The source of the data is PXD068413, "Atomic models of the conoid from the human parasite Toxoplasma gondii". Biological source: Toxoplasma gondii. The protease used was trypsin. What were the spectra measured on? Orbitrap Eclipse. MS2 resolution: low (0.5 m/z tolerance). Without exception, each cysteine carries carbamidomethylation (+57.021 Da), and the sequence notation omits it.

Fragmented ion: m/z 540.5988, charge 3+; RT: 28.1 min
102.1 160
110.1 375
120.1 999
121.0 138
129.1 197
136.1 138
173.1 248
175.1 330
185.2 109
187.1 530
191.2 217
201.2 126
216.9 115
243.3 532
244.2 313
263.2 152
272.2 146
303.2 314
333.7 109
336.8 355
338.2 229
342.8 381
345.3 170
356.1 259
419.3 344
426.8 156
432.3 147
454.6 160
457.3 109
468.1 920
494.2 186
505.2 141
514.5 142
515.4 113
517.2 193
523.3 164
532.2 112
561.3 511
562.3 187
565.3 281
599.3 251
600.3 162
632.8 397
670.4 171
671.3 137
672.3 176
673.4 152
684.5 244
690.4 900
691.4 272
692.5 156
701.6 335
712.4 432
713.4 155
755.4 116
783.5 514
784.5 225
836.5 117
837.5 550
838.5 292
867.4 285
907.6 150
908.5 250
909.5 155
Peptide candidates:
1) AFHGEGLAFEEEKR, probability 0.99
Calculated monoisotopic mass: 1618.7740 Da | Share of listed intensity explained: 58% | Species: Toxoplasma gondii | Observed mass: 1618.775 Da | Order taken from the database: A1-F2, G4-G6
Annotation:
120.1	imm(F)
468.1	y12+++
690.4	y5
837.5	y6
783.5	b8
561.3	y4
712.4	b7
632.8	y11++
110.1	imm(H)
419.3	y6++
701.6	y12++
175.1	y1
303.2	y2
838.5	y6 M+1
691.4	y5 M+1
356.1	b3
599.3	b6
908.5	y7
338.2	b3-H2O
784.5	b8 M+1
191.2	a2
562.3	y4 M+1
672.3	y5-H2O
909.5	y7 M+1
713.4	b7 M+1
432.3	y3
201.2	b2-H2O
216.9	y3++